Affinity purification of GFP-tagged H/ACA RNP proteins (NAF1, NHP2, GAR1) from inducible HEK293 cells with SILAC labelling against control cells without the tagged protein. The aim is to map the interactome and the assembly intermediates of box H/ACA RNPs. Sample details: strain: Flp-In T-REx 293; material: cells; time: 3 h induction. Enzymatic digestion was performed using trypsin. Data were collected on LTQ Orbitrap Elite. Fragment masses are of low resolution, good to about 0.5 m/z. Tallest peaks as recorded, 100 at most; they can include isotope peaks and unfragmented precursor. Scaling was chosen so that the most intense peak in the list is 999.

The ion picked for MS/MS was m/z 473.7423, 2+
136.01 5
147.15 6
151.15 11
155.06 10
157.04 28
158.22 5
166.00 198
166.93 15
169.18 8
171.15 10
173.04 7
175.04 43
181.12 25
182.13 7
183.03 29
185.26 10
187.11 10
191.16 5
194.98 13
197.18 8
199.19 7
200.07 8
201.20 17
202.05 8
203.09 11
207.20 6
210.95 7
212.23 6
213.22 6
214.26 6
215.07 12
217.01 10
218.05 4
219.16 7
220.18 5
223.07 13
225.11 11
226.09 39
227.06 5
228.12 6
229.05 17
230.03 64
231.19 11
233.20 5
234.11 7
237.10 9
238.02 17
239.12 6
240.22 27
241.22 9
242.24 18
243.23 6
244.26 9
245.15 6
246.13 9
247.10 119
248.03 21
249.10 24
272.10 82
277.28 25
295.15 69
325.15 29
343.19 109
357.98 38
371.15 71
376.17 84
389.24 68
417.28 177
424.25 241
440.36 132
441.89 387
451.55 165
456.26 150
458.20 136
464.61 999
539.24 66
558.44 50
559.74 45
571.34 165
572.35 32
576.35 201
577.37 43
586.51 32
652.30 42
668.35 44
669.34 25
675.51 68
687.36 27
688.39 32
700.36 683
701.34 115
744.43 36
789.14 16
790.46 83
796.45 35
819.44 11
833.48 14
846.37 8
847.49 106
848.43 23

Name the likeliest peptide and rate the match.
VM[+15.9949]EYINR[+6.0201] - 99%

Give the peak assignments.
181.12 = y1, 295.15 = y2, 571.34 = y4, 700.36 = y5, 847.49 = y6, 424.25 = y6++, 247.10 = b2, 376.17 = b3, 539.24 = b4, 652.30 = b5, 464.61 = prec-H2O++, 572.35 = y4 13C, 701.34 = y5 13C, 848.43 = y6 13C